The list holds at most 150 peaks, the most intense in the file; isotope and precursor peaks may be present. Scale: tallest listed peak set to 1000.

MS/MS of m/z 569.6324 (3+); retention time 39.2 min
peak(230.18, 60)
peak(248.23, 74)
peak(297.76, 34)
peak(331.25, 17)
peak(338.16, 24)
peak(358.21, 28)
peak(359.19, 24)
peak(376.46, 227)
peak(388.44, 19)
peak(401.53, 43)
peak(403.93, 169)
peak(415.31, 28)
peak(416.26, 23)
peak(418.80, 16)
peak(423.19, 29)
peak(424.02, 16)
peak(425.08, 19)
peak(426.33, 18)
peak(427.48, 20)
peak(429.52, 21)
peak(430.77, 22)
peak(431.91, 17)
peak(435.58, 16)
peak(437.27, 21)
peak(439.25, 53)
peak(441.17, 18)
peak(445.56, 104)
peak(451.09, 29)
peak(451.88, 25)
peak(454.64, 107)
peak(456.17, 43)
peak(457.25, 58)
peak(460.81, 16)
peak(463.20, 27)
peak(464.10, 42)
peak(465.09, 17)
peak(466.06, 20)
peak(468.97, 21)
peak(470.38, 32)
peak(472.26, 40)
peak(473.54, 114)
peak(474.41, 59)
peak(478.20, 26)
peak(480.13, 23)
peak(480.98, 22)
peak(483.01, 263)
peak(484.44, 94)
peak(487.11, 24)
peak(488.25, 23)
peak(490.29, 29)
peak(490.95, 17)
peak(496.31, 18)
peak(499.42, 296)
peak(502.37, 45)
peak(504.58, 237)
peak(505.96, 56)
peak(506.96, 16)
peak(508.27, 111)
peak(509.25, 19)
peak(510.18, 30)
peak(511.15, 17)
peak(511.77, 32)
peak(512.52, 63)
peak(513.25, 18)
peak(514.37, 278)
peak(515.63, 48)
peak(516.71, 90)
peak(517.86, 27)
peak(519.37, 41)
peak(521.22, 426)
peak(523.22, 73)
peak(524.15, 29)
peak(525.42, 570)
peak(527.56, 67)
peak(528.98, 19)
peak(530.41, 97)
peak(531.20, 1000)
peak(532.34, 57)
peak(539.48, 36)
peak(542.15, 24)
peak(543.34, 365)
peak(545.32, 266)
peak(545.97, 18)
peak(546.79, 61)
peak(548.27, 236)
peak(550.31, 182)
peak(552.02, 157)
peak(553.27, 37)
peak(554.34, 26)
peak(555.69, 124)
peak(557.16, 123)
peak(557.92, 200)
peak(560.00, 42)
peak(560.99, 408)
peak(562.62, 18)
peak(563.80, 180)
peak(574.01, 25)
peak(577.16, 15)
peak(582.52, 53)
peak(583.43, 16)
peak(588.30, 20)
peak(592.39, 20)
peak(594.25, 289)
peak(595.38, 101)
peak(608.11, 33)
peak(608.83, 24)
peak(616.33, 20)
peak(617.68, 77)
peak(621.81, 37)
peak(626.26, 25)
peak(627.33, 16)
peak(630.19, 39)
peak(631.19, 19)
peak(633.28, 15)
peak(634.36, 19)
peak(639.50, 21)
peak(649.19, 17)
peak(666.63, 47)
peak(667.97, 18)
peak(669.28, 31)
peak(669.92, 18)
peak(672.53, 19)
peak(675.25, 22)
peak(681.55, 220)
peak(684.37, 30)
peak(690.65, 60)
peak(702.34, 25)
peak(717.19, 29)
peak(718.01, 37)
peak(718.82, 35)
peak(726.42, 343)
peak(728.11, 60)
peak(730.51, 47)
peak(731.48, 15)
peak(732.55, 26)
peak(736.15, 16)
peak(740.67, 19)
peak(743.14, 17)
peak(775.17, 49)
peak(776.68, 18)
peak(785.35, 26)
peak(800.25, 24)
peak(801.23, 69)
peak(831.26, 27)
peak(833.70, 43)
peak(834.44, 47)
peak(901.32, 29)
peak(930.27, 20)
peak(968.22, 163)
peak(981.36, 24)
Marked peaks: 376.46 y1 | 463.20 y2 | 550.31 y3 | 557.16 y8++ | 457.25 b2 | 594.25 b3 | 403.93 b5++ | 508.27 y8-H3PO4++ | 548.27 y8-H2O++ | 445.56 b6-H3PO4++ | 530.41 b8-H3PO4++ | 563.80 precursor-H2O+++ | 595.38 b3 iso1
Potential peptides: {"[TMT6plex]-QVHPDT[Phospho]GISSK[TMT6plex]": "35%", "[TMT6plex]-QVHPDTGISS[Phospho]K[TMT6plex]": "30%", "[TMT6plex]-QVHPDTGIS[Phospho]SK[TMT6plex]": "30%"}
The fragments leave the site open.

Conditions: Organism: Homo sapiens. Sample conditions: strain: HEK293T; material: cells; extract: phosphopeptide enrichment (Fe-NTA); fraction: 1. The protease here was trypsin. Data were collected with CID fragmentation on Orbitrap Fusion Lumos. Fragment masses are of low resolution, good to about 0.5 m/z.